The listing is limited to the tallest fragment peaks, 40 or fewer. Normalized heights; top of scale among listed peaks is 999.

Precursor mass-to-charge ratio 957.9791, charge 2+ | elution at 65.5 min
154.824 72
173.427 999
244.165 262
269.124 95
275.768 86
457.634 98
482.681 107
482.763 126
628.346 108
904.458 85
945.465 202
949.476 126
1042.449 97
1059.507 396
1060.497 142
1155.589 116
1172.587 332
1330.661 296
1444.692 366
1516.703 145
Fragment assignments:
- 244.165: y2
- 628.346: y6
- 945.465: y9
- 1059.507: y10
- 1172.587: y11
- 1330.661: y13
- 1444.692: y14
- 949.476: precursor-NH3^2
Ranked matches:
1) AGLSAANGTLNSTEAQNAPK (90%)
Modifications: none | Molecular formula: C78H131N25O31 | Monoisotopic mass: 1913.9443 Da | Precursor mass error: -0.3 ppm | Matched intensity: 49% | Bonds covered: 7 of 19 | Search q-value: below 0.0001 | Protein match: Mannonate dehydratase (ABID13_005307, A0ABV2G5R7) | Organism: Enterocloster citroniae | Neutral mass: 1913.944 Da | Stretches of unproven order: A1-A6, G8-T9, S12-E14, A15-A18, P19-K20

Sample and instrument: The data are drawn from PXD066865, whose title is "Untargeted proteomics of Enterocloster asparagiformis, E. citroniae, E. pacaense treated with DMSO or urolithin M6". The sample: material: cell lysate; treatment: vehicle (DMSO); time: 4 h. Protease used: trypsin. Spectrometer: Orbitrap Fusion.